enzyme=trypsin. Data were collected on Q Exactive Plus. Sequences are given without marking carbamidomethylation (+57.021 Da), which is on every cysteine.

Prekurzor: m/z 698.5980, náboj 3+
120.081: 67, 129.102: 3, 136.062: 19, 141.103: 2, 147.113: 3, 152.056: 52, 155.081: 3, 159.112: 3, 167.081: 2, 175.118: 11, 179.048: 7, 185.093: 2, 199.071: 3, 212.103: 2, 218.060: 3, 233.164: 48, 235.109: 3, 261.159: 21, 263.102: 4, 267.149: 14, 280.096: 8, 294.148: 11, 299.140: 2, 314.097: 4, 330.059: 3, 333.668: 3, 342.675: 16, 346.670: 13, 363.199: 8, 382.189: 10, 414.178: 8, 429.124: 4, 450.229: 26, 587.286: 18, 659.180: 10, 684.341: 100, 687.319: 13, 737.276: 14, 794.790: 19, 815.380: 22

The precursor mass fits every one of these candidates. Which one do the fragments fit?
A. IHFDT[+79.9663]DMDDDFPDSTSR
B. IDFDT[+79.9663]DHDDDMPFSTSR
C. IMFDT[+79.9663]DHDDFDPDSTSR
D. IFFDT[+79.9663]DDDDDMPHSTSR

Best fit: D

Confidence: almost certain, 99%
Peak labels: 120.08: imm. F | 175.12: y1 | 233.16: a2 | 235.11: internal FD-CO | 261.16: b2 | 263.10: internal FD | 294.15: y5++ | 333.67: y6-H2O++ | 342.68: y6++ | 363.20: y3 | 450.23: y4 | 587.29: y5 | 684.34: y6 | 737.28: y13-H3PO4++ | 794.79: y14-H3PO4++ | 815.38: y7